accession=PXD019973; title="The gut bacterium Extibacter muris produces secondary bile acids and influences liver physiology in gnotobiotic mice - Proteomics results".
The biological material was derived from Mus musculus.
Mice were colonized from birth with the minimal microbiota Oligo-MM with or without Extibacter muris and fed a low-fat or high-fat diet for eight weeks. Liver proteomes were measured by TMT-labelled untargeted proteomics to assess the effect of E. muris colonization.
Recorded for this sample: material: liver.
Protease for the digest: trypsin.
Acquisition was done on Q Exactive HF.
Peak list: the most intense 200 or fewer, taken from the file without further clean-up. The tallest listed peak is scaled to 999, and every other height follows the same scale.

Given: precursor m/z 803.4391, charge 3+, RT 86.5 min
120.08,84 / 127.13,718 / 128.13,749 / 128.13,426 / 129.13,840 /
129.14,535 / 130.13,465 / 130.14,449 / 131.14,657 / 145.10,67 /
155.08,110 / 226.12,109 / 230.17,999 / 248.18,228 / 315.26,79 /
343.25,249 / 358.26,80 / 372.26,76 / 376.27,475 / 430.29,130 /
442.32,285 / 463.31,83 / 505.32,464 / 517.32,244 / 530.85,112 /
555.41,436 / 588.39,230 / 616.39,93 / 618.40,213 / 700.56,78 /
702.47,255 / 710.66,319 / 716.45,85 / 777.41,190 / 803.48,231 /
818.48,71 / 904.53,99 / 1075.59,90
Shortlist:
  (+229.16)-VLLFSDGNSQGATAEAIEK(+229.16) | 0.98
PTMs: a TMT 6/10/11-plex tag on the N-terminus and a TMT 6/10/11-plex tag on K19
Theoretical neutral mass: 2407.3000 Da
Precursor mass error: -1.9 ppm
Matched intensity: 76%
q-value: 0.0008
Protein match: Collagen alpha-1(VI) chain (Col6a1, Q04857)
Residues: 936-954
Peak labels: 230.17 = cleaved tag, 129.13 = tag reporter, 128.13 = tag reporter, 127.13 = tag reporter, 131.14 = tag reporter, 129.14 = tag reporter, 376.27 = y1+, 130.13 = tag reporter, 505.32 = y2+, 130.14 = tag reporter, 555.41 = b3+, 128.13 = tag reporter, 442.32 = b2+, 702.47 = b4+, 618.40 = y3+, 904.53 = b6+, 1075.59 = b8+, 120.08 = Imm-F, 358.26 = y1-H2O+, 818.48 = y5+